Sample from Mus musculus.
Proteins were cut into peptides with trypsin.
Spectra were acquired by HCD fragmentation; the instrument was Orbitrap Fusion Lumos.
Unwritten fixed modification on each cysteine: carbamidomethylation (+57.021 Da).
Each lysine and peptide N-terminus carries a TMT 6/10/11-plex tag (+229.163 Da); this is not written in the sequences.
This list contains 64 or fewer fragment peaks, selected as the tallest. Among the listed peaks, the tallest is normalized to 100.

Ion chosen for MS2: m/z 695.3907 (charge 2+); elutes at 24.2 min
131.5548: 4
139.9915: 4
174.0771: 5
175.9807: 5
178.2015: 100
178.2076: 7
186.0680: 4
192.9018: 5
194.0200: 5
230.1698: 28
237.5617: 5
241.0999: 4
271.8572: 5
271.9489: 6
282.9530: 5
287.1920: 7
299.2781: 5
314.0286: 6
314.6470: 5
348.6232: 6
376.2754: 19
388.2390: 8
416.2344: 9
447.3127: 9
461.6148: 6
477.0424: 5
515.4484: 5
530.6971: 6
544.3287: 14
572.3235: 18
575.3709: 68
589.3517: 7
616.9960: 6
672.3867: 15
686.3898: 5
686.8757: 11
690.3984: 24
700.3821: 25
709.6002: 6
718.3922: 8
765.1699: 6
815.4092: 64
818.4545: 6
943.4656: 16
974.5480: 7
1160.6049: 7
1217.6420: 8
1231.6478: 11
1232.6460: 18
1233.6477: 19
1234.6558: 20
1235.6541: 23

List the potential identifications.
{"GEGVQN[+0.9840]QAK": 0.99}

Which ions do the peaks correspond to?
376.2754  y1 +K
447.3127  y2 +A
575.3709  y3 +Q
690.3984  y4 +N[+0.9840]
818.4545  y5 +Q
974.5480  y7 +GV
287.1920  b1 +G
416.2344  b2 +E
572.3235  b4 +GV
700.3821  b5 +Q
815.4092  b6 +N[+0.9840]
943.4656  b7 +Q
672.3867  y4-H2O
388.2390  a2
544.3287  a4
686.3898  p-H2O(2+)
686.8757  p-NH3(2+)
230.1698  tag ion

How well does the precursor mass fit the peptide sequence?
Computed m/z 695.3905, giving +0.2 ppm error.